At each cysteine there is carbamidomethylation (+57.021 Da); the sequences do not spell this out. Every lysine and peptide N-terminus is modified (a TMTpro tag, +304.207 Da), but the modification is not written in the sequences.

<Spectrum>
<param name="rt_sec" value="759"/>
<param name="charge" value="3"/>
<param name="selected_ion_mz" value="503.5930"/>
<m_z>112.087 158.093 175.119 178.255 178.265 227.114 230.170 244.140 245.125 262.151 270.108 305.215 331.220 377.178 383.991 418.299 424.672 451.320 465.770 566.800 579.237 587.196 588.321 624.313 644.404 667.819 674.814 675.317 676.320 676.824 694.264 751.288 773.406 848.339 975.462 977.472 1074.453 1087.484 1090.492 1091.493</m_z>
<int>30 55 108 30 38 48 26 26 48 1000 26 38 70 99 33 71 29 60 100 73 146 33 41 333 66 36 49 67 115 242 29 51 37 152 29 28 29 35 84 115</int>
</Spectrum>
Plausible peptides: {"ISRPGDSDDSR": "very strong, 99%"}
Calculated mass: 1507.7551 Da
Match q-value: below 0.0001
Precursor neutral mass: 1507.757 Da
Order not shown by the fragments: S2-R3, S7-D8
Assignments: 175.119 (y(1)), 262.151 (y(2)), 377.178 (y(3)), 579.237 (y(5)), 694.264 (y(6)), 751.288 (y(7)), 848.339 (y(8)), 424.672 (y(8) 2+), 418.299 (b(1)), 331.220 (b(3) 2+), 465.770 (b(6) 2+), 566.800 (b(8) 2+), 624.313 (b(9) 2+), 158.093 (y(1)-NH3), 244.140 (y(2)-H2O), 245.125 (y(2)-NH3), 1074.453 (y(10)-NH3), 644.404 (b(3)-NH3), 270.108 (internal PGD), 587.196 (internal PGDSDD), 112.087 (imm(R-NH3)), 305.215 (intact tag)

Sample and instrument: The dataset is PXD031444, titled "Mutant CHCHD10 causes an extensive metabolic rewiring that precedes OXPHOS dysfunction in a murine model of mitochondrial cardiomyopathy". The sample was taken from Mus musculus. The sample: material: heart. Protease used: trypsin. The spectra come from Orbitrap Fusion Lumos, and fragmentation was by HCD.